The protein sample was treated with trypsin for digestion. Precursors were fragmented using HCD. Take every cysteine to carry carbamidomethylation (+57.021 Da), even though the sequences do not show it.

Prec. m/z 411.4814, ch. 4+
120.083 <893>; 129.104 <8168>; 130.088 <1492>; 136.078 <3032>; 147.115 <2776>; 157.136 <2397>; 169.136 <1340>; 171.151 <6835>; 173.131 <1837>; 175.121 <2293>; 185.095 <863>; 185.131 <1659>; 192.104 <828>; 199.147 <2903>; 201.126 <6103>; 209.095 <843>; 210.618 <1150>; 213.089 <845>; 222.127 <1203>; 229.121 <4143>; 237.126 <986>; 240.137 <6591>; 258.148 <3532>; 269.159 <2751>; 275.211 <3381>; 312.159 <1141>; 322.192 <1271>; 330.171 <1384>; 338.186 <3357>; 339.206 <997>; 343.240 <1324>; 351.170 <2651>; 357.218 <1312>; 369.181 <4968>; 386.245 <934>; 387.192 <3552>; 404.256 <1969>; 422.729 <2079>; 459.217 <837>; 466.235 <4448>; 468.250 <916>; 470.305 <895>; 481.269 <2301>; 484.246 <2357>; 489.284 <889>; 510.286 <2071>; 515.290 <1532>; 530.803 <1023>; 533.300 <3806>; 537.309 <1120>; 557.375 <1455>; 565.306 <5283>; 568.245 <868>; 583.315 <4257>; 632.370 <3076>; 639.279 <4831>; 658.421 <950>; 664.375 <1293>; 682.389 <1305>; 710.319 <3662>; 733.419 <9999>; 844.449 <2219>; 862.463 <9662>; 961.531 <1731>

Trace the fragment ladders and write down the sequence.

The precursor m/z of 411.4814 at charge 4+ translates to a neutral mass of 1641.896 Da.

y-ion series, C-terminus onward, starting at 19.018 (water plus a proton):
y1 147.115: +128.097 = K
y2 275.211: +128.096 = K
y3 404.256: +129.045 = E
y4 533.300: +129.044 = E
y5 632.370: +99.070 = V
y6 733.419: +101.049 = T
y7 862.463: +129.044 = E
y8 961.531: +99.068 = V
From the last y ion up to MH+: 681.37 = an unresolved gap

b ions: N-terminus first, starting mass one proton (1.007):
b2 258.148: +257.141 = possibly E + K, or R + T
b3 387.192: +129.044 = E
b4 484.246: +97.054 = P
b5 583.315: +99.069 = V
b6 682.389: +99.074 = V

That gives <257.141>EPVVVETVEEKK; these steps do not settle the rest.

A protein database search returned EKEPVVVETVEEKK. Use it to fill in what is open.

- EK: calculated 257.138, observed 257.141
Its calculated mass is 1641.883 Da, and the precursor gives 1641.896.

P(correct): 0.99
Marked peaks: {"y1-H2O": 129.104, "y1-NH3": 130.088, "y1": 147.115, "internal VV-CO": 171.151, "internal TV-CO": 173.131, "b3-H2O^2": 185.095, "internal VV": 199.147, "internal TV": 201.126, "internal VE": 229.121, "b2-H2O": 240.137, "b2": 258.148, "y2": 275.211, "internal VET-H2O": 312.159, "internal VET": 330.171, "b3-H2O": 369.181, "y3-H2O": 386.245, "b3": 387.192, "y3": 404.256, "y7-H2O^2": 422.729, "internal ETVE": 459.217, "b4-H2O": 466.235, "y8^2": 481.269, "b4": 484.246, "y4-H2O": 515.290, "y9^2": 530.803, "y4": 533.300, "b5-H2O": 565.306, "b5": 583.315, "y5": 632.370, "b6-H2O": 664.375, "b6": 682.389, "y6": 733.419, "y7-H2O": 844.449, "y7": 862.463, "y8": 961.531}